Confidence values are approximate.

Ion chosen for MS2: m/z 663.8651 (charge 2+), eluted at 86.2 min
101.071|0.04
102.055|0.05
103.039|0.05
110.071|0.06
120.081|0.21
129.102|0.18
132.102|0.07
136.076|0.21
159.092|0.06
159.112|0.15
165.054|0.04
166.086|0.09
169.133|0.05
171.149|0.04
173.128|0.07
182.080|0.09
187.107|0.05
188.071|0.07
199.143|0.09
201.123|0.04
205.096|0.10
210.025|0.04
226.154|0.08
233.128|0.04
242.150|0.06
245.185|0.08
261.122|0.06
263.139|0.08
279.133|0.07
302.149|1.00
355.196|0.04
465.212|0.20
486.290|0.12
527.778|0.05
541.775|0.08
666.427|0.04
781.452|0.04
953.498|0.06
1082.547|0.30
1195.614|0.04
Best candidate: PVTRVLDDGELL
ID confidence: good
Modifications: none | Calculated monoisotopic mass: 1325.7191 Da | Bonds covered: 5 of 11 | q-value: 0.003 | Organism: Homo sapiens | Neutral mass: 1325.716 Da | Cleavage: one end was not made by the enzyme
Identified fragments:
y1: 132.102
y2: 245.185
b6: 666.427
b7: 781.452
b9: 953.498
b10: 1082.547
b10 2+: 541.775
b11: 1195.614
a2: 169.133
Imm-E: 102.055

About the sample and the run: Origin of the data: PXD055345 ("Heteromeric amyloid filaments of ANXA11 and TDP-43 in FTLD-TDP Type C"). Species of origin: Homo sapiens. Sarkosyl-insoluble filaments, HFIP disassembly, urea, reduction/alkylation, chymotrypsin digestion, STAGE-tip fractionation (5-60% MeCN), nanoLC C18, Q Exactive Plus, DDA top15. Recorded for this sample: material: prefrontal cortex, sarkosyl-insoluble filament extract; clinical group: FTLD-TDP type C; extract: sarkosyl-insoluble, chymotrypsin digest; fraction: 2. Enzyme used for proteolysis: chymotrypsin. Fragmentation: HCD; instrument: Q Exactive Plus.